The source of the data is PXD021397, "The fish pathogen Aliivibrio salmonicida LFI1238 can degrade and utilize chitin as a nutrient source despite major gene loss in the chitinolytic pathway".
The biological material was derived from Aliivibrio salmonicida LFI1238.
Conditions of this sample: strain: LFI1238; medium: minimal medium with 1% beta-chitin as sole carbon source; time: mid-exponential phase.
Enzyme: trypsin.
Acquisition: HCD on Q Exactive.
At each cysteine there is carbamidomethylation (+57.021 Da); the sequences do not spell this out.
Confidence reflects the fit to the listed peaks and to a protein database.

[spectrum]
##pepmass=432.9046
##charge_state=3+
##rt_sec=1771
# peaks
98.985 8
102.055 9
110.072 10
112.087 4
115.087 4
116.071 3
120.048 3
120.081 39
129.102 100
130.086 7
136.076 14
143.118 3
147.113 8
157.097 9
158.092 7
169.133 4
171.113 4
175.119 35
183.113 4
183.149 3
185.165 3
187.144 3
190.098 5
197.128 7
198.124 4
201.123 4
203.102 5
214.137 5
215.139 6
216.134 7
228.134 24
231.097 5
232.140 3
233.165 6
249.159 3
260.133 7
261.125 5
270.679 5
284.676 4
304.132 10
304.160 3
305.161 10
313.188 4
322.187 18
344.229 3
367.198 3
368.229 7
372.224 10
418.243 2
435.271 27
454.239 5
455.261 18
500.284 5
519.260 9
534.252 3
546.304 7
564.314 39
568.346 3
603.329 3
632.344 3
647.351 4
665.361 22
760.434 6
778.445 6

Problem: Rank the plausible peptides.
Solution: SKGVM(ox)LTELFR (confidence 0.98)

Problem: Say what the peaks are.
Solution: 102.055 [Imm-E], 112.087 [Imm-R-NH3], 120.081 [Imm-F], 129.102 [int GV-CO], 157.097 [int GV], 158.092 [y1-NH3], 175.119 [y1], 187.144 [int LT-CO], 197.128 [int LT-H2O], 198.124 [b2-H2O], 203.102 [int TE-CO], 215.139 [int LT], 216.134 [b2], 231.097 [int TE], 260.133 [b5²⁺], 261.125 [int M(ox)L], 304.132 [int GVM(ox)], 305.161 [y2-NH3], 322.187 [y2], 344.229 [a4], 367.198 [b7²⁺], 372.224 [b4], 418.243 [y3-NH3], 435.271 [y3], 454.239 [y7-H2O²⁺], 455.261 [b5-CH4SO], 519.260 [b5], 546.304 [y4-H2O], 564.314 [y4], 568.346 [b6-CH4SO], 632.344 [b6], 647.351 [y5-H2O], 665.361 [y5], 760.434 [y6-H2O], 778.445 [y6]

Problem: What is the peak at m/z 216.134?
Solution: m/z 216.134 corresponds to b2, i.e. the first 2 residues (SK), charge 1+.